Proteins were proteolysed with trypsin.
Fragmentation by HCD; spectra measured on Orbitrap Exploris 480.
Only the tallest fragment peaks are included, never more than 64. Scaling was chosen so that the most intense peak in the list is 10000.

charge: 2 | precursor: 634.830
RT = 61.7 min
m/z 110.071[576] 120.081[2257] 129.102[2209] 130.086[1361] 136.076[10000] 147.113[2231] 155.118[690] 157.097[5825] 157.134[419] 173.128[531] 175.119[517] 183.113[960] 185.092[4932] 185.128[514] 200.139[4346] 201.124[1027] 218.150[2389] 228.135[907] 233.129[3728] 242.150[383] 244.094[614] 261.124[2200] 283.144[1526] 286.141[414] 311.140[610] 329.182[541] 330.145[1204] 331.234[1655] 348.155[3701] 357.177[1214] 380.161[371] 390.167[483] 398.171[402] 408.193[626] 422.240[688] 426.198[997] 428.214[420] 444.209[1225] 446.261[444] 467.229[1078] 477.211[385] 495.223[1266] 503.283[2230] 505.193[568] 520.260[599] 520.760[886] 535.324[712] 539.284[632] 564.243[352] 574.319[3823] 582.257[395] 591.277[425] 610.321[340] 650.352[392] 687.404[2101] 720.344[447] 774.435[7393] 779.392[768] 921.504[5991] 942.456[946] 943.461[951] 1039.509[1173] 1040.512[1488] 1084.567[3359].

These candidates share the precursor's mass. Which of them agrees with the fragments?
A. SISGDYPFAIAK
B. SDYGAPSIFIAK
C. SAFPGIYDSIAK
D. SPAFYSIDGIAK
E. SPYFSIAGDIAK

The answer is E.

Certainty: 99%
Interpreted peaks:
immonium F 120.08
y1-18 129.10
y1-17 130.09
immonium Y 136.08
y1 147.11
a2 157.10
internal-IA-28 157.13
b2 185.09
internal-IA 185.13
y2-18 200.14
y2-17 201.12
y2 218.15
internal-PY-28 233.13
internal-IAG 242.15
internal-AGD 244.09
internal-PY 261.12
internal-YF-28 283.14
internal-GDI 286.14
internal-YF 311.14
internal-SIAG 329.18
b3-18 330.15
y3 331.23
b3 348.16
internal-IAGD 357.18
internal-YFS-18 380.16
internal-YFS 398.17
internal-PYF 408.19
y4 446.26
a4 467.23
b4-18 477.21
b4 495.22
y5 503.28
b5-18 564.24
y6 574.32
b5 582.26
y7 687.40
y8 774.44
y9 921.50
y10 1084.57